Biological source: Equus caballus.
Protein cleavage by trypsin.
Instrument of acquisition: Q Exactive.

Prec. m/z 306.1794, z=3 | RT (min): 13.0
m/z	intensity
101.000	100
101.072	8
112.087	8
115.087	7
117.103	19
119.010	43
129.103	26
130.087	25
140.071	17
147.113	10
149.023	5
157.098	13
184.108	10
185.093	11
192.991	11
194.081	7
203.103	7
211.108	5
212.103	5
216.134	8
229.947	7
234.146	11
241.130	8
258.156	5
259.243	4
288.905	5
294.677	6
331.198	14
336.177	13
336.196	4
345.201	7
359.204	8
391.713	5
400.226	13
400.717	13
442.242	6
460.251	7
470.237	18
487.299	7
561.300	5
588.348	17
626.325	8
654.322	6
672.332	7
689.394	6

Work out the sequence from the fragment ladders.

The precursor has m/z 306.1794 and charge 3+, which gives a neutral mass of 915.516 Da.

Series: y; read from: C-terminus; start: water plus a proton (19.018):
y1 147.113: +128.095 = K
y2 234.146: +87.033 = S
y3 331.198: +97.052 = P
y4 487.299: +156.101 = R
y5 588.348: +101.049 = T
y6 689.394: +101.046 = T
From the final y ion to the whole peptide (MH+): 227.13 = possibly A + R, or L/I + N, or Q + V (order not shown)

What the steps support is [gap 227.13]TTRPSK; they leave the rest open.

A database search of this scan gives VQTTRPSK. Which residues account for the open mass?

VQ weighs 227.127, for the gap of 227.13.
Calculated mass 915.514 Da; observed 915.516 Da.

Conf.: 99%
Annotation: 147.113 y1, 234.146 y2, 331.198 y3, 487.299 y4, 588.348 y5, 294.677 y5 2+, 689.394 y6, 345.201 y6 2+, 129.103 y1-H2O, 130.087 y1-NH3, 216.134 y2-H2O, 157.098 y3-H2O 2+, 336.196 y6-H2O 2+, 400.226 y7-H2O 2+, 400.717 y7-NH3 2+, 211.108 b2-NH3, 359.204 TTR internal, 442.242 TRPS internal, 101.072 imm(Q), 112.087 imm(R-NH3)